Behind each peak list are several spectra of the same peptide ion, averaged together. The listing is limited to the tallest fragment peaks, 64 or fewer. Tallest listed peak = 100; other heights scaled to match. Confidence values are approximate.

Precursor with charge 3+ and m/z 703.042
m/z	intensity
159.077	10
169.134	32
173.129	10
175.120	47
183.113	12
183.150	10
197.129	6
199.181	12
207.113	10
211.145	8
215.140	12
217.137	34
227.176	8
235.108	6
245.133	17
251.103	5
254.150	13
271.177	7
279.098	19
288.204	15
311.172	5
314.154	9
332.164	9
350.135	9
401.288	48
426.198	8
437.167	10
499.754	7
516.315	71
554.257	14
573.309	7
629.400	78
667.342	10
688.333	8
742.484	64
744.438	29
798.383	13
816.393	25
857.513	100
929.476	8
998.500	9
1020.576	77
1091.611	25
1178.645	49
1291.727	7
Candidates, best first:
* LMSLQDGAISAYDLLDLLR (0.99)
Mods: none
Molecular formula: C93H155N23O30S
Calculated monoisotopic mass: 2106.1031 Da
Bond coverage: 15 of 18
Protein match: Zinc uptake regulation protein (zur, P0AC51)
Residues: 34-52
Taxon: Escherichia coli
Order taken from the database: L1-M2, L4-Q5, G7-A8
Labelled peaks:
- 159.077: int SA
- 175.120: y1
- 199.181: int LL-CO
- 207.113: int AY-CO
- 217.137: a2
- 227.176: int LL
- 235.108: int AY
- 245.133: b2
- 251.103: int YD-CO
- 271.177: y2-NH3
- 279.098: int YD
- 288.204: y2
- 314.154: b3-H2O
- 332.164: b3
- 350.135: int AYD
- 401.288: y3
- 437.167: int SAYD
- 516.315: y4
- 573.309: b5
- 629.400: y5
- 688.333: b6
- 742.484: y6
- 798.383: b8-H2O
- 816.393: b8
- 857.513: y7
- 929.476: b9
- 998.500: b10-H2O
- 1020.576: y8
- 1091.611: y9
- 1178.645: y10
- 1291.727: y11

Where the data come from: The sample derives from Escherichia coli. Fragmentation by HCD.